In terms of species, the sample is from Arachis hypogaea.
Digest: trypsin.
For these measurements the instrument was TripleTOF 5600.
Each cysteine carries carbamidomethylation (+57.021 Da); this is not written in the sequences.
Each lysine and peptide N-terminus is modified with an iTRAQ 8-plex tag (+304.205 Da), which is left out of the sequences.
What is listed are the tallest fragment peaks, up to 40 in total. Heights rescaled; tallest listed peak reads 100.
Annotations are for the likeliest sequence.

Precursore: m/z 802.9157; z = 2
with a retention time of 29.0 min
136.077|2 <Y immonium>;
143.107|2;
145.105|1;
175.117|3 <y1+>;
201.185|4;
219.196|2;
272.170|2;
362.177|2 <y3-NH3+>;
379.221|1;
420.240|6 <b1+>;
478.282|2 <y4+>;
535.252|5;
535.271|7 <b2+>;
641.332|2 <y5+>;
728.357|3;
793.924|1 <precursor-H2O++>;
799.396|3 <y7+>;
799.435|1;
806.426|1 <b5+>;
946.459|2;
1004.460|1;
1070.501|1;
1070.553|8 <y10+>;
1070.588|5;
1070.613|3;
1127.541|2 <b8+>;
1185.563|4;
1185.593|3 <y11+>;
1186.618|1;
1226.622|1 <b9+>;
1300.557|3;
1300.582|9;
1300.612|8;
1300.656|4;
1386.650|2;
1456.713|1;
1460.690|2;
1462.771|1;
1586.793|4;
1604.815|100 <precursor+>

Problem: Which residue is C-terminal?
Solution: The residue is arginine (R).

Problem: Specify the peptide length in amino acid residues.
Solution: The peptide has 12 residues.

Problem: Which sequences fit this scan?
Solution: {"DDGTLASYVGFR": 0.99}

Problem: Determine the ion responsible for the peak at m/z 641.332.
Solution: Peak at m/z 641.332, assigned y5+: the last 5 residues (YVGFR), charge 1+.

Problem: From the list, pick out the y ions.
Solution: y1, y4, y5, y7, y10 and y11.